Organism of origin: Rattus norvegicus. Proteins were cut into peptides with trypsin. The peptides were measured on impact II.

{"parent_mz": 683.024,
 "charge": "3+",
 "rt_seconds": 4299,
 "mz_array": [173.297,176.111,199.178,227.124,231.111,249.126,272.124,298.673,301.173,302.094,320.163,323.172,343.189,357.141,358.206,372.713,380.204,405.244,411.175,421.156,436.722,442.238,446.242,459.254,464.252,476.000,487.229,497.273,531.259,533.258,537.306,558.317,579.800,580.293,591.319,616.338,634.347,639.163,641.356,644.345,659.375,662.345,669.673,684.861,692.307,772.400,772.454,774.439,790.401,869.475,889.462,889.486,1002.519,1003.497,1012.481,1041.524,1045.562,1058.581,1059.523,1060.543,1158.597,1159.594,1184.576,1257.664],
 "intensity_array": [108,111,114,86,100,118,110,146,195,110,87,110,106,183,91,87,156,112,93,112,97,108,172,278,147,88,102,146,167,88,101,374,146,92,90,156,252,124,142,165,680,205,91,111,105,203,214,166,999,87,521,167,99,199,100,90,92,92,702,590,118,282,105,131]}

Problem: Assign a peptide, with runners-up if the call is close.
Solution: FTATAGIQVVGDDLTVTNPK
Chance of being right: 99%

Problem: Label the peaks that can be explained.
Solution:
- b2-H2O, 231.11
- b2, 249.13
- internal VGD, 272.12
- b3, 320.16
- y3, 358.21
- y4-NH3, 442.24
- y4, 459.25
- b6-H2O, 531.26
- y5, 558.32
- y11^2+, 579.80
- y6-H2O, 641.36
- b7-H2O, 644.35
- y6, 659.38
- b7, 662.35
- y13-NH3^2+, 684.86
- b8-H2O, 772.40
- y7, 772.45
- b8, 790.40
- y8-H2O, 869.48
- b9, 889.49
- y9, 1002.52
- y10-H2O, 1041.52
- b11, 1045.56
- y10, 1059.52
- y11, 1158.60
- y12, 1257.66